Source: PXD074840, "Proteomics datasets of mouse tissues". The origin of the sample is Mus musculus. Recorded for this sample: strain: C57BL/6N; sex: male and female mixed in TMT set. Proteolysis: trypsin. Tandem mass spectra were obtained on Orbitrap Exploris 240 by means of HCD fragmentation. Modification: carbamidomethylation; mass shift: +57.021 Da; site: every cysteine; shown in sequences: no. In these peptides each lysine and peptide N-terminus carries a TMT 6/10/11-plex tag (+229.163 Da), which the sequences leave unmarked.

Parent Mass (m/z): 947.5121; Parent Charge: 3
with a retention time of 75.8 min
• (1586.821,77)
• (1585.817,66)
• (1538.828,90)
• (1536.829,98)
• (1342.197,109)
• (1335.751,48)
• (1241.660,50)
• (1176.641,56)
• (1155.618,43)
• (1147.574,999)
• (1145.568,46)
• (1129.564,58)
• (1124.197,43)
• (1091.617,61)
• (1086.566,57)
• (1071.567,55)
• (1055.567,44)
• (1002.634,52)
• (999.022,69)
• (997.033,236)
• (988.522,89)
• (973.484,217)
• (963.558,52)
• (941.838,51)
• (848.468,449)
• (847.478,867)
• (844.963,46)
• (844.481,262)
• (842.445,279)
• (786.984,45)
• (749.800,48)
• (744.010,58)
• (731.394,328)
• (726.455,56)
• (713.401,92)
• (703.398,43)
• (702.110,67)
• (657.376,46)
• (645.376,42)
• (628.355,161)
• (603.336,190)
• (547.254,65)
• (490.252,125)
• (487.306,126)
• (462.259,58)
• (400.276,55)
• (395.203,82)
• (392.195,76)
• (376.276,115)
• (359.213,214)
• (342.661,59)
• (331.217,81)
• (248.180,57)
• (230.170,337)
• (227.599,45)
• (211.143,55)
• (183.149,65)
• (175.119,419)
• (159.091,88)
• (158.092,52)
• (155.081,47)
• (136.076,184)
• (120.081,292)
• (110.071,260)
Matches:
* EMIQLPGTRPILDPSDFLGLQDR (prob. 0.90)
Modified residues: only the fixed ones
Calculated monoisotopic mass: 2839.5105 Da
Precursor error: +1.4 ppm
Explained intensity: 66%
Bonds covered: 10 of 22
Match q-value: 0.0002
Source protein: NADPH:adrenodoxin oxidoreductase, mitochondrial (Fdxr, Q61578)
Species: Mus musculus
Neutral mass: 2839.514 Da
Order not shown by the fragments: P6-R9, P10-D13, P14-D16, F17-G19, L20-D22
Interpreted peaks: y(10) = 1147.574, b(13)++ = 847.478, y(7) = 848.468, y(1) = 175.119, cleaved tag = 230.170, b(4) = 731.394, immonium F = 120.081, b(5) = 844.481, b(16)++ = 997.033, b(1) = 359.213, b(3) = 603.336, b(9)++ = 628.355, b(2) = 490.252, b(16)-NH3++ = 988.522, a(1) = 331.217, y(14) isotope = 1586.821, y(18)++ = 999.022, y(14) = 1585.817, LP-CO internal = 183.149, y(10)-H2O = 1129.564, a(2) = 462.259, LP internal = 211.143, y(1)-NH3 = 158.092, prec-NH3+++ = 941.838, y(22)++ = 1241.660, PG internal = 155.081, y(19)++ = 1055.567, b(19)++ = 1155.618, a(4) = 703.398